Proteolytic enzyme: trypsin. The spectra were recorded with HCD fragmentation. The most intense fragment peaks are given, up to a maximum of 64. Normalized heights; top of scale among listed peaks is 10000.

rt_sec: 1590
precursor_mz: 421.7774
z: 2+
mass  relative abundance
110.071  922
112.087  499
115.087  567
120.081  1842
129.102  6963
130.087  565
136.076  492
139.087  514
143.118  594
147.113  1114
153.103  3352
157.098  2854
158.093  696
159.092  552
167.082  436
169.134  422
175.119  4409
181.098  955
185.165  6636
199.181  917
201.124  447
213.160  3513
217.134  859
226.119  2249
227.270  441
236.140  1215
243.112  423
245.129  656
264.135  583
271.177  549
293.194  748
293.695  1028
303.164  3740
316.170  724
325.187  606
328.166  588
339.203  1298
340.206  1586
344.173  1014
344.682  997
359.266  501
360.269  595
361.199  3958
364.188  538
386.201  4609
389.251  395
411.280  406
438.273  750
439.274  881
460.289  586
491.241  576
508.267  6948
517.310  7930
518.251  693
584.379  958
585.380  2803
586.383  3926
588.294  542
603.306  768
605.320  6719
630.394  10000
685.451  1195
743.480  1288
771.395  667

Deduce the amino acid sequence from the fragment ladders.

A neutral mass of 841.540 Da follows from the precursor at m/z 421.7774 with charge 2+.

y ions: C-terminus first, starting mass water plus a proton (19.018):
y1 175.119: +156.101 = R
y3 389.251: +214.132 = a gap (could be L/I + T, in either order)
y4 460.289: +71.038 = A
y5 517.310: +57.021 = G
y6 630.394: +113.084 = L/I
y7 743.480: +113.086 = L/I
Subtracting the last y ion from MH+: 99.07 = V

Sequence with mass gaps: VLLGA<214.132>R. Mass does not tell L from I, so L stands for either.

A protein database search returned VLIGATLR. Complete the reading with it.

214.132 Da is TL, whose residues add up to 214.132.
The whole peptide comes to 841.539 Da, against 841.540 measured.

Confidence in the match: 0.99
Matched peaks: immonium R-NH3 112.09, y1-NH3 158.09, y1 175.12, a2 185.17, b2 213.16, y2-NH3 271.18, y3 389.25, y4 460.29, y5 517.31, y6 630.39, y7 743.48